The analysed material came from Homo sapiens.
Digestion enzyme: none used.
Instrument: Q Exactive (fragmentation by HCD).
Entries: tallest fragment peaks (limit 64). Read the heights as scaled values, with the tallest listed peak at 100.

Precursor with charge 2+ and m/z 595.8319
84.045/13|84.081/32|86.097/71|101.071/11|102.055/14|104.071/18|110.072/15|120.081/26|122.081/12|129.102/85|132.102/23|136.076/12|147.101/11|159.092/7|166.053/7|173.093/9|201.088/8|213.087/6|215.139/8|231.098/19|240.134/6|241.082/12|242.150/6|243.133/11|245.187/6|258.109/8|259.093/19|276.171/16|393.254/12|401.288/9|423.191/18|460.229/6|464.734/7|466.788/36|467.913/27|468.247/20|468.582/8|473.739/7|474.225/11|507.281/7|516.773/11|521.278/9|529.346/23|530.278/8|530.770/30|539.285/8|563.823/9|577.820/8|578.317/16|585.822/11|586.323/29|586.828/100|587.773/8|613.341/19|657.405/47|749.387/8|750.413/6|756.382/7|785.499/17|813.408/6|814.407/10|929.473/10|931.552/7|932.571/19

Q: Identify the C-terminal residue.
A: Leucine or isoleucine, L/I.

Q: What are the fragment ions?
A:
y1 +L 132.10
y2 +L 245.19
y3 +R 401.29
y4 +Q 529.35
y5 +Q 657.41
y6 +K 785.50
y6++ 393.25
y7 +F 932.57
y7++ 466.79
b2 +EE 259.09
b7++ 473.74
b8++ +L 530.28
b2-H2O 241.08
b7-H2O++ 464.73
b8-H2O++ 521.28
a1 102.06
a2 231.10
p-H2O++ 586.83
int(FK) 276.17
immonium E-H2O 84.05
immonium K-NH3 84.08
immonium L/I 86.10
immonium Q 101.07
immonium F 120.08

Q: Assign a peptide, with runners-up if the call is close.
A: EEFKQQRLL (confidence 99%)

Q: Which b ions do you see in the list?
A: b2, b7 and b8.

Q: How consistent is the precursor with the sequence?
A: The theoretical m/z is 595.8300, which gives an error of +3.1 ppm.

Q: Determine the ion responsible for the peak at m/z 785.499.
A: m/z 785.499: y6, the last 6 residues (KQQRLL), charge 1+.

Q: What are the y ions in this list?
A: y1, y2, y3, y4, y5, y6 and y7.